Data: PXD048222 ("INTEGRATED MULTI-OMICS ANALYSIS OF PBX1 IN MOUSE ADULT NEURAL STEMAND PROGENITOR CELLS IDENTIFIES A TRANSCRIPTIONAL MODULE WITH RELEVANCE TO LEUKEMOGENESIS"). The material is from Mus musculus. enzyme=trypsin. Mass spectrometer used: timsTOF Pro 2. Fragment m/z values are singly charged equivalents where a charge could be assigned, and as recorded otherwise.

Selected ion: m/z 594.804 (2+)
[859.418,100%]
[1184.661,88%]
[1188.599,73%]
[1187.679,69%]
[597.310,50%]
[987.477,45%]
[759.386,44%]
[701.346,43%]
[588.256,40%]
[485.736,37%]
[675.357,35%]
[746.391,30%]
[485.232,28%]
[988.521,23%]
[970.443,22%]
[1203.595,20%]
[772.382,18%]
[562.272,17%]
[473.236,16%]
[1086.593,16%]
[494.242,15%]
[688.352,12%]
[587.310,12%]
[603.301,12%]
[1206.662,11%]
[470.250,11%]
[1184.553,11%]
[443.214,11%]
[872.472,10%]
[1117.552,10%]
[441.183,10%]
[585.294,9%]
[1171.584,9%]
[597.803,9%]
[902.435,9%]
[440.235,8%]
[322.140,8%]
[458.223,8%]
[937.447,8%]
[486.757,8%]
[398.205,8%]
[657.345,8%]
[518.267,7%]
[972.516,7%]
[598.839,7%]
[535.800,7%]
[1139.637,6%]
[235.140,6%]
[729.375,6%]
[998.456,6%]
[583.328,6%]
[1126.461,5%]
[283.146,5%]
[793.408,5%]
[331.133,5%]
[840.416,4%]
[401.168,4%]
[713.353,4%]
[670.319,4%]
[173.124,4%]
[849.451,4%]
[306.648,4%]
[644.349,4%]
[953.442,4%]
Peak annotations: 562.272 (y4), 675.357 (y5), 746.391 (y6), 988.521 (y8), 1117.552 (y9), 443.214 (b4), 657.345 (y5-18), 1188.599 (precursor)
Suggested sequence: AEELALSHYR
Confidence in the match: probable
Modified residues: none
Monoisotopic mass: 1187.5935 Da
Share of listed intensity explained: 18%
Backbone bonds with an ion: 5 of 9
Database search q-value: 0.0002
From protein: Spermatogenesis-defective protein 39 homolog (Vipas39, Q8BGQ1)
Taxon: Mus musculus
Stretches of unproven order: E3-L4, S7-R10
Looks chimeric with: SLQSALDDNPK/2 at m/z 594.30, with 473.236 (y4), 701.346 (y6), 772.382 (y7), 859.418 (y8), 987.477 (y9)